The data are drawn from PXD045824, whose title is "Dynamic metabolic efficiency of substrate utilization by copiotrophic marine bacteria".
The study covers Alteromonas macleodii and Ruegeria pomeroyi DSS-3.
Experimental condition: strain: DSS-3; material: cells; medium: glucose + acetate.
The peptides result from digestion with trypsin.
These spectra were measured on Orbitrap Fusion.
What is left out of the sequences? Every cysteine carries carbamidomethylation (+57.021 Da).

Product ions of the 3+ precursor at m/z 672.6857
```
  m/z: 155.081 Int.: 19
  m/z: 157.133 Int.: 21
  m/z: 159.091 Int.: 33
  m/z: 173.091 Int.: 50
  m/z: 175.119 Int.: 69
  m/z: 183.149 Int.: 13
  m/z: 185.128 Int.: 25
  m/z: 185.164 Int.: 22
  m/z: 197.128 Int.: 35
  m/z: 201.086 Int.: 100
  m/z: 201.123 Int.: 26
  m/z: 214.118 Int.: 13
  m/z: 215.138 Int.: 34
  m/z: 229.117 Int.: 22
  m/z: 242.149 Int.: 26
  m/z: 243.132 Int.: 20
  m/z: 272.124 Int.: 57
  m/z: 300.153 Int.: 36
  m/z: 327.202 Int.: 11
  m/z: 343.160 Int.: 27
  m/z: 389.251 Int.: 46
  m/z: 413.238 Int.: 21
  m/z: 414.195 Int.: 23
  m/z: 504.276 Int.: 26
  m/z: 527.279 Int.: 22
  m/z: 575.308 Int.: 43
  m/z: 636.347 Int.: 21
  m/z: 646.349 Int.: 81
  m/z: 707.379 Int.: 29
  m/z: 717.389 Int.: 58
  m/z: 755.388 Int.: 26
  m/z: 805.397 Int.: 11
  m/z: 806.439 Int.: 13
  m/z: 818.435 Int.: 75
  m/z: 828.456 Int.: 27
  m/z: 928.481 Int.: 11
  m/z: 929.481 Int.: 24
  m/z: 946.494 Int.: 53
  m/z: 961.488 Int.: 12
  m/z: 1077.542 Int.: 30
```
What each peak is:
  175.119 y1 +R
  389.251 y3 +TI
  504.276 y4 +D
  575.308 y5 +A
  646.349 y6 +A
  717.389 y7 +A
  818.435 y8 +T
  946.494 y9 +Q
  1077.542 y10 +M
  201.086 b2 +AE
  272.124 b3 +A
  343.160 b4 +A
  414.195 b5 +A
  527.279 b6 +L
  755.388 b8 +ID
  928.481 y9-H2O
  173.091 a2
  157.133 int. AL-CO
  185.128 int. AL
  197.128 int. TI-H2O
  201.123 int. ID-CO
  214.118 int. AAA
  215.138 int. TI
  229.117 int. ID
  300.153 int. IDA
  327.202 int. AAAL
  413.238 int. ALID
Interpretation: AEAAALIDALMQTAAADTIR
Posterior probability: 99%
Calculated monoisotopic mass: 2015.0357 Da | Intensity explained: 79% | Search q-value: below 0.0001 | Protein's organism: Ruegeria pomeroyi | Order not shown by the fragments: A1-E2, I7-D8, A9-L10, T18-I19